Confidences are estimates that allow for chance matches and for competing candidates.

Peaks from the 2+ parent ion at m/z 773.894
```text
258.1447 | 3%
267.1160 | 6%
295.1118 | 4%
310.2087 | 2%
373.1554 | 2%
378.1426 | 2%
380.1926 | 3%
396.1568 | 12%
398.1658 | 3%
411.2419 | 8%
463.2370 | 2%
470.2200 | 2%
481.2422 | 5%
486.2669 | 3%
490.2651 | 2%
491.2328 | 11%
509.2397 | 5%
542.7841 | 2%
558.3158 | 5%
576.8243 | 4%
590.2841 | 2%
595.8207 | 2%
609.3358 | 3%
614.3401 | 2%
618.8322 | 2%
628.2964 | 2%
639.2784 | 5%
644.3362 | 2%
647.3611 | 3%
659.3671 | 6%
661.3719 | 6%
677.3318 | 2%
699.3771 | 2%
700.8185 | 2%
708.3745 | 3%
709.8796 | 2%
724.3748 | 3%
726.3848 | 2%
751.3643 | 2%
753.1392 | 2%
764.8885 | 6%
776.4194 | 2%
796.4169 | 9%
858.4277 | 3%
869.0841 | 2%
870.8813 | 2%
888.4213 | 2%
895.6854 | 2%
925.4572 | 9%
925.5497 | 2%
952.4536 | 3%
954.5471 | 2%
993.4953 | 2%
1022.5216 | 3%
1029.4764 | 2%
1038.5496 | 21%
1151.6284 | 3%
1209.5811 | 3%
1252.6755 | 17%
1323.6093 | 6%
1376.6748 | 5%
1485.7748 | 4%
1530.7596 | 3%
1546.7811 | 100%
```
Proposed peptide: MYTILEHTFHVR (firm, 99%)
Calculated mass: 1545.7762 Da
Share of listed intensity explained: 69%
Backbone bonds with an ion: 9 of 11
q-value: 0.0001
Species: Mus musculus
Precursor neutral mass: 1545.773 Da
Cleavage: one end was not made by the enzyme
Fragment assignments: 1546.7811 [p], 1038.5496 [y8], 1252.6755 [y10], 396.1568 [b3], 491.2328 [b4-H2O], 796.4169 [y6], 925.4572 [y7], 411.2419 [y3], 267.1160 [a2], 764.8885 [p-H2O++], 659.3671 [y5], 558.3158 [y4], 509.2397 [b4], 481.2422 [int(LEHT)], 295.1118 [b2], 708.3745 [y11++], 1151.6284 [y9], 380.1926 [int(LEH)], 888.4213 [b7], 378.1426 [b3-H2O], 751.3643 [b6], 463.2370 [y7++], 628.2964 [b10-H2O++], 699.3771 [y11-H2O++]

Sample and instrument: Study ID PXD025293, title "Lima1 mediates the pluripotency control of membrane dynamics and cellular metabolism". This sample is of Mus musculus origin. Proximity-biotinylated lysates (1 mg) digested with LysC/trypsin; biotinylated peptides enriched with anti-biotin antibody beads; C18 Stage tips; nanoElute C18 90 min gradient; timsTOF Pro positive mode PASEF. Sample details: treatment: proximity-dependent biotinylation of Lima1 interactors; extract: anti-biotin antibody enrichment of biotinylated peptides. Proteins were cut into peptides with trypsin. MS instrument: timsTOF Pro. Peaks come from MaxQuant's processed lists, in which most multiply charged fragments are given as 1+.